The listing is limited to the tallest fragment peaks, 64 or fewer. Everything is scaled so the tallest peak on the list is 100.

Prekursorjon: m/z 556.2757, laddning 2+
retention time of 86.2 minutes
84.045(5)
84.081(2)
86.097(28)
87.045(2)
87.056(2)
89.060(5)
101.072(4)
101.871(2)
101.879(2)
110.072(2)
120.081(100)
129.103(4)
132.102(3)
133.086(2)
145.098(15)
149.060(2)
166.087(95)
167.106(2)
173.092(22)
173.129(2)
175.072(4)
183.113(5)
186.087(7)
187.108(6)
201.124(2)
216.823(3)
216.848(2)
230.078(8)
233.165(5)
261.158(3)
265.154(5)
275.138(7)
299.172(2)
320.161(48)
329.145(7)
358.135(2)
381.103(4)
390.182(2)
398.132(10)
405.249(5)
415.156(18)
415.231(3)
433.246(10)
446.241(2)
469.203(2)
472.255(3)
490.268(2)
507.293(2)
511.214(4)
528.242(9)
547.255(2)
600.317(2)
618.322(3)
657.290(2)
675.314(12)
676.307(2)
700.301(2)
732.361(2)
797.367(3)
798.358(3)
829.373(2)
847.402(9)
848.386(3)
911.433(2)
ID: TAFLGQNDVF
Probability correct: 99%
Mods: none
Chemical formula: C51H74N12O16
Theoretical neutral mass: 1110.5346 Da
Error: +2.0 ppm
Cleavages seen: 8 of 9
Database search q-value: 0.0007
From protein: Melanoma-associated antigen D4 (MAGED4, Q96JG8)
Position in protein: 227-236
Fragment matches: 84.045: imm(Q-NH3) | 86.097: imm(L/I) | 87.056: imm(N) | 101.072: imm(Q) | 120.081: imm(F) | 145.098: a(2) | 166.087: y(1) | 173.092: b(2) | 186.087: internal-GQ | 230.078: internal-ND | 233.165: internal-FL-CO | 261.158: internal-FL | 265.154: y(2) | 299.172: internal-LGQ | 320.161: b(3) | 329.145: internal-NDV | 358.135: internal-QND | 405.249: a(4) | 415.156: internal-GQND | 415.231: b(4)-H2O | 433.246: b(4) | 446.241: internal-FLGQ | 472.255: b(5)-H2O | 490.268: b(5) | 600.317: b(6)-H2O | 618.322: b(6) | 732.361: b(7) | 847.402: b(8)

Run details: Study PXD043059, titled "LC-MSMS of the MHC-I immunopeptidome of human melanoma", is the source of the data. Sampled organism(s): Homo sapiens. Sample conditions: extract: MHC class I immunoprecipitated peptides. Data were acquired on peptides that had not been treated with a protease. Spectra from orbitrap.